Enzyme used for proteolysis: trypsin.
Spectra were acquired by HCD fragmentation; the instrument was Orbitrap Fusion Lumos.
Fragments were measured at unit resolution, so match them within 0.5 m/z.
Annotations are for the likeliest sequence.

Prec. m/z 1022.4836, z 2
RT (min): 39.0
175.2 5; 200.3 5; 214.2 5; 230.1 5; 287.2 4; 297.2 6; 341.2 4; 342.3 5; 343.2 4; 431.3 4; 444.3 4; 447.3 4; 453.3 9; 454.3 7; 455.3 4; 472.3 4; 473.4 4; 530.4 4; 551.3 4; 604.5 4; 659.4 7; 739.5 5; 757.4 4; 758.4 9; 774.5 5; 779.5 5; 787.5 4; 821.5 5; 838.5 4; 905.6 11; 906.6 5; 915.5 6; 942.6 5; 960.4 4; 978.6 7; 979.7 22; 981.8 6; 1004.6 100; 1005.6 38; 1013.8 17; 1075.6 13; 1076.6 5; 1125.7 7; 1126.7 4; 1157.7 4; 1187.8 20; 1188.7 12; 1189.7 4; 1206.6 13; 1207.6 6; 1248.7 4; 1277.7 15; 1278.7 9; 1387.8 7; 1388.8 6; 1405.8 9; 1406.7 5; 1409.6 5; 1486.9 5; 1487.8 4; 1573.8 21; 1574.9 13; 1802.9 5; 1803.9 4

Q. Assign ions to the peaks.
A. 175.2 y1, 431.3 y4, 530.4 y5, 659.4 y6, 774.5 y7, 905.6 y8, 1004.6 y9, 1075.6 y10, 1206.6 y11, 1277.7 y12, 1405.8 y13, 1573.8 y15, 787.5 y15²⁺, 1802.9 y18, 838.5 b9, 342.3 y3-H2O, 757.4 y7-NH3, 1387.8 y13-H2O, 453.3 b5-H2O, 551.3 b6-NH3, 821.5 b9-NH3, 739.5 a8, 1013.8 precursor-H2O²⁺, 906.6 y8+i, 1005.6 y9+i, 1076.6 y10+i, 1207.6 y11+i, 1278.7 y12+i, 1388.8 y13-H2O+i, 1406.7 y13+i, 1574.9 y15+i, 1803.9 y18+i

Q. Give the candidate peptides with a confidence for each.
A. QIGGDPAQAMAVMDEVAQGR (confidence 99%)

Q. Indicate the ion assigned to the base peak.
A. The m/z 1004.6 peak is y9, meaning the last 9 residues (VMDEVAQGR), charge 1+.